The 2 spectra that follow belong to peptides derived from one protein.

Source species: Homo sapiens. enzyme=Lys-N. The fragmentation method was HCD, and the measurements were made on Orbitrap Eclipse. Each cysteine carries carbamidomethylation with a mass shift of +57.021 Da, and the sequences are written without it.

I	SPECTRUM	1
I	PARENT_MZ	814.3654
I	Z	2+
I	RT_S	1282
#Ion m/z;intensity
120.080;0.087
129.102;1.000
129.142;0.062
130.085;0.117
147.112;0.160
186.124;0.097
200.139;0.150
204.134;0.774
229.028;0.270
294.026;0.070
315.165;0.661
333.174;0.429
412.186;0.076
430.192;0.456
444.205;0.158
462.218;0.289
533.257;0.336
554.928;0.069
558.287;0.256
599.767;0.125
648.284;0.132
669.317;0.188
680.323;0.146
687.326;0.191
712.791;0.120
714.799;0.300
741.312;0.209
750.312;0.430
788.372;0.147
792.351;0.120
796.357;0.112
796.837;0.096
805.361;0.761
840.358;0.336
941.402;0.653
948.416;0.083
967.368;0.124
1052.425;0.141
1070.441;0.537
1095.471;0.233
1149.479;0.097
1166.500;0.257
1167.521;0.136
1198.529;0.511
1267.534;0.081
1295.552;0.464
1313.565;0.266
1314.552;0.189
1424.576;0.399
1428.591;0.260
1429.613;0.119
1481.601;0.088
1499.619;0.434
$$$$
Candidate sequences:
1) KADDKETCFAEEGK (firm, 99%)
Peak annotations: 129.102 -> y1-18 | 204.134 -> y2 | 805.361 -> prec-18(2+) | 315.165 -> b3 | 941.402 -> y8 | 1070.441 -> y9 | 1198.529 -> y10 | 1295.552 -> b11 | 430.192 -> b4 | 1499.619 -> y13 | 750.312 -> y13(2+) | 333.174 -> y3 | 1424.576 -> b12 | 533.257 -> y5 | 840.358 -> y7 | 714.799 -> y12(2+) | 462.218 -> y4 | 1313.565 -> y11 | 1428.591 -> y12 | 1166.500 -> b10 | 558.287 -> b5 | 1095.471 -> b9 | 741.312 -> b13(2+) | 687.326 -> b6 | 669.317 -> b6-18 | 147.112 -> y1 | 444.205 -> y4-18 | 200.139 -> b2 | 788.372 -> b7 | 680.323 -> y6 | 1052.425 -> y9-18 | 648.284 -> b11(2+) | 599.767 -> y10(2+) | 712.791 -> b12(2+) | 130.085 -> y1-17 | 186.124 -> y2-18 | 1149.479 -> b10-17 | 1481.601 -> b13 | 120.080 -> immonium F | 948.416 -> b8 | 412.186 -> b4-18

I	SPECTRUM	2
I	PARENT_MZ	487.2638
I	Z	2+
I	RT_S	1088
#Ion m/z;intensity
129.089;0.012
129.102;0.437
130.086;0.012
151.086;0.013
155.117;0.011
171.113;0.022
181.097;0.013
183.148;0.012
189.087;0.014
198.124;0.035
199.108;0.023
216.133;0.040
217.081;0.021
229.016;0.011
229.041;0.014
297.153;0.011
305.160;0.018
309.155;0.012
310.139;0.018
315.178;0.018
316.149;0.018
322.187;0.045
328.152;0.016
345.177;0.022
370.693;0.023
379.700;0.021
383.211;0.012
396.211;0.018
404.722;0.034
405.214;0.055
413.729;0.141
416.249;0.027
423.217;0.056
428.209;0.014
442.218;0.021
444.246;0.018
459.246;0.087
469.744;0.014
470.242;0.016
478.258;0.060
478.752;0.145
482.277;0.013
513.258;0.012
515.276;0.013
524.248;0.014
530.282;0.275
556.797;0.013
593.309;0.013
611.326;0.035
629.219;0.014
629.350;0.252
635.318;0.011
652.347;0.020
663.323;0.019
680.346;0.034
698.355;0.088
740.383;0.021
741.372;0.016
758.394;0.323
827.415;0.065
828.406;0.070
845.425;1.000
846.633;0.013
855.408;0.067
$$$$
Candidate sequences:
1) KSEVAHRF (firm, 99%)
Peak annotations: 845.425 -> y7 | 758.394 -> y6 | 530.282 -> y4 | 629.350 -> y5 | 478.752 -> prec-17(2+) | 459.246 -> y3 | 828.406 -> y7-17 | 827.415 -> y7-18 | 478.258 -> prec-18(2+) | 423.217 -> y7(2+) | 322.187 -> y2 | 216.133 -> b2 | 198.124 -> b2-18 | 404.722 -> b7(2+) | 416.249 -> a4 | 199.108 -> b2-17 | 370.693 -> y6-18(2+) | 345.177 -> b3 | 171.113 -> internal VA | 217.081 -> internal SE | 740.383 -> y6-18 | 442.218 -> y3-17 | 379.700 -> y6(2+) | 652.347 -> b6 | 316.149 -> internal SEV | 315.178 -> y5(2+) | 305.160 -> y2-17 | 396.211 -> b7-17(2+) | 444.246 -> b4 | 741.372 -> y6-17 | 328.152 -> b3-17 | 189.087 -> internal SE-28 | 515.276 -> b5 | 513.258 -> y4-17 | 635.318 -> b6-17

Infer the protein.
Albumin (ALB, P02768).

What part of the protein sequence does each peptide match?
KSEVAHRF (28-35), KADDKETCFAEEGK (584-597).

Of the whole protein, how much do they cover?
Coverage = 22/609 residues = 4%.